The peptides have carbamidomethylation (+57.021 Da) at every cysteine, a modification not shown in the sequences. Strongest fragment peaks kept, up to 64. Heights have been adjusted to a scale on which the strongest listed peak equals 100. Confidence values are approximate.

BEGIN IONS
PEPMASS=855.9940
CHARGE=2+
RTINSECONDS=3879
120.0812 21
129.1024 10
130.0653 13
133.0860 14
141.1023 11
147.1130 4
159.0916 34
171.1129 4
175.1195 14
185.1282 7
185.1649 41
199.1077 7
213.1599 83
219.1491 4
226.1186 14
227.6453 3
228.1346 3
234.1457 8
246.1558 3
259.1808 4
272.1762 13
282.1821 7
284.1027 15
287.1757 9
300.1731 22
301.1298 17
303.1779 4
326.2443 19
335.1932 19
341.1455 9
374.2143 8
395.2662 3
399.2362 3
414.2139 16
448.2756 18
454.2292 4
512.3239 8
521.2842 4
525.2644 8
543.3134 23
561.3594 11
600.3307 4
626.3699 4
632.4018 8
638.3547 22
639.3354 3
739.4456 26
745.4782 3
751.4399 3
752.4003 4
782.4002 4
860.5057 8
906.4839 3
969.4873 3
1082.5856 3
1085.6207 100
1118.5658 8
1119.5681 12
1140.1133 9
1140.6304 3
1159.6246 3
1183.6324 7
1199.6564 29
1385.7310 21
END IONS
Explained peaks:
mz,ion
147.1130,y1+ +K
234.1457,y2+ +S
335.1932,y3+ +T
448.2756,y4+ +I
561.3594,y5+ +I
632.4018,y6+ +A
745.4782,y7+ +L
860.5057,y8+ +D
1085.6207,y10+ +PQ
543.3134,y10++
1199.6564,y11+ +N
600.3307,y11++
1385.7310,y12+ +W
213.1599,b2+ +LV
326.2443,b3+ +I
512.3239,b4+ +W
626.3699,b5+ +N
129.1024,y1-H2O+
185.1649,a2+
185.1282,int(LA)
226.1186,int(PQ)
272.1762,int(IW-CO)
300.1731,int(IW)
301.1298,int(WN)
341.1455,int(PQD)
399.2362,int(VIW)
414.2139,int(IWN)
454.2292,int(PQDL)
525.2644,int(PQDLA)
638.3547,int(PQDLAI)
159.0916,Imm-W
Proposed sequence: LVIWNPQDLAIITSK, probability 0.99
Modified residues: none
Elemental formula: C80H131N19O22
Calculated monoisotopic mass: 1709.9716 Da
Matched intensity: 71%
Cleavages seen: 12 of 14
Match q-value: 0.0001
Source protein: Lipoprotein (MXAN_1689, Q1DBN2)
Taxon: Myxococcus xanthus
Residues the ladder does not order: L1-V2, P6-Q7

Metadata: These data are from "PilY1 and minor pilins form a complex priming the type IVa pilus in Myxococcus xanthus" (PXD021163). This one is from Myxococcus xanthus DK 1622. Recorded for this sample: strain: DK1622 derivative. Proteolysis: trypsin. Acquisition instrument: Q Exactive.